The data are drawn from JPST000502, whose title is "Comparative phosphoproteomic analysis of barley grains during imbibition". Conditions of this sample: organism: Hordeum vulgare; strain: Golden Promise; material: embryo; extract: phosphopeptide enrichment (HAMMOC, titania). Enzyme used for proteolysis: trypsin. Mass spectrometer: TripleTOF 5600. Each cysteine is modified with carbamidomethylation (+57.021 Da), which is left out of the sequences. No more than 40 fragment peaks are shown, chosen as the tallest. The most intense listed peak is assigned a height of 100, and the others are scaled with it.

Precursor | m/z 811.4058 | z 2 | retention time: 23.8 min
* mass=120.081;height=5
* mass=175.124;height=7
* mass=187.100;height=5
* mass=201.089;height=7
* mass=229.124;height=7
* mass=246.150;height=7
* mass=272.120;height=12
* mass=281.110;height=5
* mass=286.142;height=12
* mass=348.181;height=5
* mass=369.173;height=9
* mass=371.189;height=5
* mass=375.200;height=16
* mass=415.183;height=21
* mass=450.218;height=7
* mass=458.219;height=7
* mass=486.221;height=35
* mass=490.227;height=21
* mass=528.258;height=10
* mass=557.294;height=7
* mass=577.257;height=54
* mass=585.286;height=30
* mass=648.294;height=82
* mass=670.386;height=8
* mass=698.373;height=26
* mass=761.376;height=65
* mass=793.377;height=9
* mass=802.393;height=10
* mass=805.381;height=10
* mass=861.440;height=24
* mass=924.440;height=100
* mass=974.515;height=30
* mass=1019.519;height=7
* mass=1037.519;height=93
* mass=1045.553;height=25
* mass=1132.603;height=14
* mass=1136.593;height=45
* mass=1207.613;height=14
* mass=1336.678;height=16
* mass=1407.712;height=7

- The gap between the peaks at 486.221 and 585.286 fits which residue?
  Here the gap is 99.065, a match for valine (V) with its residue mass of 99.068.

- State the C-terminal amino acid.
  The residue is arginine (R).

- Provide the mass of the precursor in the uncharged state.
  The m/z less the proton mass (1.00728), all multiplied by 2, is 1620.797 Da.

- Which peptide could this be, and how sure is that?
  DVAEAVLYLASDEAR
Conf.: 0.99

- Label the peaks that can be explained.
    924.440 y8
  1037.519 y9
  648.294 y6
  761.376 y7
  577.257 y5
  1136.593 y10
  486.221 b5
  974.515 b9
  585.286 b6
  698.373 b7
  1045.553 b10
  861.440 b8
  415.183 b4
  490.227 y4
  375.200 y3
  1336.678 y12
  1207.613 y11
  1132.603 b11
  286.142 b3
  802.393 precursor-H2O(2+)
  1019.519 y9-H2O
  1407.712 y13
  557.294 a6
  371.189 internal-VAEA

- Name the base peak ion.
  The ion y8 gives the peak at m/z 924.440; it corresponds to the last 8 residues (YLASDEAR), charge 1+.

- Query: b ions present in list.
  b3, b4, b5, b6, b7, b8, b9, b10 and b11.